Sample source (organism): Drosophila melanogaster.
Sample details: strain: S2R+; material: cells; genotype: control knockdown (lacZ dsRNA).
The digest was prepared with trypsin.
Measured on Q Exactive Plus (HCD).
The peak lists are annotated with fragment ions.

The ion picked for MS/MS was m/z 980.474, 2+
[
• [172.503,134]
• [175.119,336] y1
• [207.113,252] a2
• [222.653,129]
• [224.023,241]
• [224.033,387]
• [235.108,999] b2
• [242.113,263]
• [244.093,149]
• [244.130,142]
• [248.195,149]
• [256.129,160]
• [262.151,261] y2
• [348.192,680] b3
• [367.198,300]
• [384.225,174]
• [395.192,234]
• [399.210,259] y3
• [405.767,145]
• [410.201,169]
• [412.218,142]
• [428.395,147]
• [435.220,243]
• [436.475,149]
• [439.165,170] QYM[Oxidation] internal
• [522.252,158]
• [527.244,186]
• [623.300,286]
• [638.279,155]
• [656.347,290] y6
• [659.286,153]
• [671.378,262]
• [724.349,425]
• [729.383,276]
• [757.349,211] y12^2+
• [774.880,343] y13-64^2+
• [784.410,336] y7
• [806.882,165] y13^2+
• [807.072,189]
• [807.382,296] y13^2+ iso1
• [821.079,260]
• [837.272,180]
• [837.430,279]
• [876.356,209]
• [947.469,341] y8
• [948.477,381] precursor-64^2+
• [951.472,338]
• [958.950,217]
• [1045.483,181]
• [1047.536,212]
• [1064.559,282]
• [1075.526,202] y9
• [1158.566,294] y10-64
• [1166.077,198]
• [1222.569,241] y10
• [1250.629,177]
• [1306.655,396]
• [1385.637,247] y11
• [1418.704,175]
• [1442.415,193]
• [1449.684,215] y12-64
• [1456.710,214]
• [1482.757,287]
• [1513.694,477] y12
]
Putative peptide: AYLVQYM[Oxidation]QYQGSLHSR, 0.99
Chemical formula: C87H130N24O26S | Calculated monoisotopic mass: 1958.9309 Da | Intensity explained: 43% | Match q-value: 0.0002 | Protein match: Regulator of nonsense transcripts 1 homolog (Upf1, Q9VYS3) | Location: 781-796 | Organism: Drosophila melanogaster | Neutral mass: 1958.933 Da